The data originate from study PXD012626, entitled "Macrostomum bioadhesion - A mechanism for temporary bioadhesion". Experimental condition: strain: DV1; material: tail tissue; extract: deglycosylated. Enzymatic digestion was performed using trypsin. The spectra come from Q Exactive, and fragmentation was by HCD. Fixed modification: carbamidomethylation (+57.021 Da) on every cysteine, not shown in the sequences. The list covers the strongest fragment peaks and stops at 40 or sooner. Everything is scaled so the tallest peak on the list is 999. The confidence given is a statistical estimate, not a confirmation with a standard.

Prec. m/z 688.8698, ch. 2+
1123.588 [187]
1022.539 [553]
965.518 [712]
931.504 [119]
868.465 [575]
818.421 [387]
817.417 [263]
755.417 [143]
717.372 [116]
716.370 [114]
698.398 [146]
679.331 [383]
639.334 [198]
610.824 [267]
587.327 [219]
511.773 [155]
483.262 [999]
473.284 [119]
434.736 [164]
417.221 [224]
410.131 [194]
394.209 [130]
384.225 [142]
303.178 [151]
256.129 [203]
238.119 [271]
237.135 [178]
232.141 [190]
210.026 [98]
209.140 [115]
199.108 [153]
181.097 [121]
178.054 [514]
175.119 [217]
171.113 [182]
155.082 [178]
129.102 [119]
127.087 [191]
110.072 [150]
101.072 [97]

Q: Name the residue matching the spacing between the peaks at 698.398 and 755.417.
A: The spacing of 57.019 matches glycine (G), whose residue mass is 57.021.

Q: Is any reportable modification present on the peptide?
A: Yes, this peptide has oxidation on P7.

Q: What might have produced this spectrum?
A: {"VGPTGPP[Oxidation]GPQGLAGR": "very likely"}

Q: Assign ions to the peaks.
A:
y1+: 175.119
y2+: 232.141
y3+: 303.178
y5+: 473.284
y7+: 698.398
y8+: 755.417
y9+: 868.465
y9++: 434.736
y10+: 965.518
y10++: 483.262
y11+: 1022.539
y11++: 511.773
y12+: 1123.588
y13++: 610.824
y14++: 639.334
b5-H2O+: 394.209
a2+: 129.102
int(GP-CO): 127.087
int(GP): 155.082
int(GL): 171.113
int(PT-H2O): 181.097
int(PT): 199.108
int(GPT-H2O): 238.119
int(GPT): 256.129
imm Q: 101.072

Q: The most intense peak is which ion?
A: The identity of the m/z 483.262 peak is y10++: the last 10 residues (PPGPQGLAGR), charge 2+.

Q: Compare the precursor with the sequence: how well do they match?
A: The computed m/z is 688.8677; the error is therefore +3.1 ppm.

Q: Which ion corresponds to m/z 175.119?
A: m/z 175.119 is assigned as y1+, that is, the last residue (R), charge 1+.

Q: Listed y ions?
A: y1, y2, y3, y5, y7, y8, y9, y10, y11, y12, y13 and y14.